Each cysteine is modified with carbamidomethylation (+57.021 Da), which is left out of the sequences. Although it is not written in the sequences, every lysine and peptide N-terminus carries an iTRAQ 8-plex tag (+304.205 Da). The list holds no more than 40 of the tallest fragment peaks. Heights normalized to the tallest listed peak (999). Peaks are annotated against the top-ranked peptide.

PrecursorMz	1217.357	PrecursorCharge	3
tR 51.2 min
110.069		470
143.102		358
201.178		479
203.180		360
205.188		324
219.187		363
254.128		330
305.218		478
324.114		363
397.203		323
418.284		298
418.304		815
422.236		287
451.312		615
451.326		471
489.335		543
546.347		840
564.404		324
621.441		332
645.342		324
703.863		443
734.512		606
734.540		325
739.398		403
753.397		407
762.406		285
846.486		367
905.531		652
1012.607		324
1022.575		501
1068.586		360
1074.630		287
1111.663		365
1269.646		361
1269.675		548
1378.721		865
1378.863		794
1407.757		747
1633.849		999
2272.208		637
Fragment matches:
- y1 +K, 451.312
- y2 +L, 564.404
- y4 +IG, 734.512
- y6 +YD, 1012.607
- y7 +V, 1111.663
- y13++, 846.486
- b1 +L, 418.304
- b2 +A, 489.335
- b3 +G, 546.347
- b7, 1068.586
- b10 +GSG, 1269.646
- b11++ +H, 703.863
- b12++ +V, 753.397
- b13 +Q, 1633.849
- immonium H, 110.069
First choice: LAGPFDYGSGHVQPDLAIEPGLVYDIGLK
Posterior probability: 99%
Lower-ranked matches: none found
Molecular formula: C155[13C]14H261N39[15N]2O48; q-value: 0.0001; Protein match: non-specific serine/threonine protein kinase (Ahy_B04g073476, A0A444ZQI3); Residues: 1611-1639; Species: Arachis hypogaea; Order not fixed by the main ion series: P4-Y7, G8-G10, P14-L16, A17-L22, Y24-D25, I26-G27

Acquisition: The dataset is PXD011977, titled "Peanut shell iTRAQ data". The sample analysed here came from Arachis hypogaea. The proteins underwent trypsin digestion. Instrument used: TripleTOF 5600.